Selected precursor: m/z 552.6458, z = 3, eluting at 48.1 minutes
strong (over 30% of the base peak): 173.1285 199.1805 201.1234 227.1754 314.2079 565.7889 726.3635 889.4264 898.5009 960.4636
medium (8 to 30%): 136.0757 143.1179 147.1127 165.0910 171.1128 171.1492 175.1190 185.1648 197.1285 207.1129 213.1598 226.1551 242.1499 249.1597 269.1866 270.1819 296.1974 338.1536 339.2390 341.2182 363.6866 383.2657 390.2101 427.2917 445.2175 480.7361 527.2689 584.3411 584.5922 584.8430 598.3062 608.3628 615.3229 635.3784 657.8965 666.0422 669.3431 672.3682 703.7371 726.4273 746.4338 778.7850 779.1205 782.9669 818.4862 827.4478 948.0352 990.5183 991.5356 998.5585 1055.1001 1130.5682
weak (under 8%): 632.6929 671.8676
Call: SLLLVGIAYGAAHQSR
Estimated probability: 0.99
Molecular formula: C74H122N22O21; Intensity explained: 67%; Bonds covered: 12 of 15; Source protein: ATP synthase F(0) complex subunit e, mitochondrial (ATPsynE, O77134); Protein positions: 18-33; Termini: one end was not made by the enzyme
Fragment assignments: Y immonium 136.0757, internal GI-CO 143.1179, internal GI 171.1128, a(2) 173.1285, y(1) 175.1190, internal LV-CO 185.1648, internal LL-CO 199.1805, b(2) 201.1234, internal LV 213.1598, internal LL 227.1754, internal GIA 242.1499, internal LVG 270.1819, b(3)-H2O 296.1974, b(3) 314.2079, internal VGIA 341.2182, y(7)++ 363.6866, internal LLVG 383.2657, y(3) 390.2101, b(4) 427.2917, y(8)++ 445.2175, y(9)++ 480.7361, y(4) 527.2689, y(11)++ 565.7889, y(5) 598.3062, y(12)++ 615.3229, y(6) 669.3431, y(13)++ 671.8676, y(13)++ M+1 672.3682, y(7) 726.3635, y(8) 889.4264, y(9) 960.4636, y(11) 1130.5682

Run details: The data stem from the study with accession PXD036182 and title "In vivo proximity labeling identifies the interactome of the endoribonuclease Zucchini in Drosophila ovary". The biological source of the sample is Drosophila melanogaster. The sample: material: ovary; genotype: transgenic Zucchini-TurboID; treatment: bait: Zucchini-TurboID; extract: streptavidin-enriched biotinylated peptides. The protease here was trypsin. The spectra come from Orbitrap Eclipse, and fragmentation was by HCD.